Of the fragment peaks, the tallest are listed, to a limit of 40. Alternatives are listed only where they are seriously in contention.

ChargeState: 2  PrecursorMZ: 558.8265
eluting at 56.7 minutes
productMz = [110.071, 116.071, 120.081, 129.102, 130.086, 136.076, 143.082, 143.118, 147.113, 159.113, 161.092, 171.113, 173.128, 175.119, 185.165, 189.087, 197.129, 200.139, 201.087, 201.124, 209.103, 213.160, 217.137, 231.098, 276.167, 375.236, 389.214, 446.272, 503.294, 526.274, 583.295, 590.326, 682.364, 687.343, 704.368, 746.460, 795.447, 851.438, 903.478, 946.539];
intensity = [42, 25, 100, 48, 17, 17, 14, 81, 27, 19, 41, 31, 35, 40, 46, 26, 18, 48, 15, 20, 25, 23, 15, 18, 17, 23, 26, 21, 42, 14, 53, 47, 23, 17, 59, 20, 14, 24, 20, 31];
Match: GIAEMLLNKK
Reliability: 90%
Modifications: none
Precursor error: +1.1 ppm
Matched intensity: 21%
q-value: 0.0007
Annotation: {"147.113": "y1", "746.460": "y6", "946.539": "y8", "171.113": "b2", "129.102": "y1-H2O", "130.086": "y1-NH3", "143.118": "a2"}

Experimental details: Enzyme used for proteolysis: trypsin. The peptide ions were fragmented by HCD; the mass spectrometer was Orbitrap Exploris 480.